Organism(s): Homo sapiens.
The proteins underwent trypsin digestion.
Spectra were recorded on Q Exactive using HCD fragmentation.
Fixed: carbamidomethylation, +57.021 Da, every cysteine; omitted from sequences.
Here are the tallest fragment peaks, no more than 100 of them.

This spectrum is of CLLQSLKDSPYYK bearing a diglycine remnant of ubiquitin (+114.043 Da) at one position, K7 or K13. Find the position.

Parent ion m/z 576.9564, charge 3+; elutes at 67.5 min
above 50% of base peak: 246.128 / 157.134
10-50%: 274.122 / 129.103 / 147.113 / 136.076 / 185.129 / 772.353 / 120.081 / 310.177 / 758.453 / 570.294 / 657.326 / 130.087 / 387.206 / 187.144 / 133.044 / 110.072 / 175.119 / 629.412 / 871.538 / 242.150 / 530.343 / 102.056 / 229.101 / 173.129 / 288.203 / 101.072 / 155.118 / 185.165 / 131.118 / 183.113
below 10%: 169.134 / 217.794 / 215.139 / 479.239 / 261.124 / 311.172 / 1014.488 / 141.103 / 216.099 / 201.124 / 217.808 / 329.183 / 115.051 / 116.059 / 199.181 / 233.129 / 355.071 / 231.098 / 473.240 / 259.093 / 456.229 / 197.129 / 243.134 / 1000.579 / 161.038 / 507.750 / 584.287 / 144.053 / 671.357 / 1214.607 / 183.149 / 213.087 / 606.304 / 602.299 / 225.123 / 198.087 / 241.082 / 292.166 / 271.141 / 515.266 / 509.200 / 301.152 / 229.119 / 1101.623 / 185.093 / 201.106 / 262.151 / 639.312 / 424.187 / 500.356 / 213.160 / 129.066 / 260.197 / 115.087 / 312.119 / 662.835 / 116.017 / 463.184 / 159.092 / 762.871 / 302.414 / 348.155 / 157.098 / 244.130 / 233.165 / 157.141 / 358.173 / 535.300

Assigned site K7: CLLQSLK(gg)DSPYYK. The evidence from y1 at 147.113, y2 at 310.177 and y6 at 772.353 fits K7 and not K13.

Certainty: 0.90
Annotated peaks:
immonium Q: 101.07
y1-H2O: 129.10
y1-NH3: 130.09
a1: 133.04
immonium Y: 136.08
y1: 147.11
a2: 246.13
b2: 274.12
y2-H2O: 292.17
y2: 310.18
internal LQS-H2O: 311.17
internal LQS: 329.18
internal SPY: 348.16
b3: 387.21
internal PYY: 424.19
internal DSPY: 463.18
y3: 473.24
y7(2+): 507.75
b4: 515.27
y4: 570.29
b5-H2O: 584.29
b5: 602.30
y5-H2O: 639.31
y5: 657.33
y10-H2O(2+): 662.84
y6: 772.35
y7: 1014.49
y9: 1214.61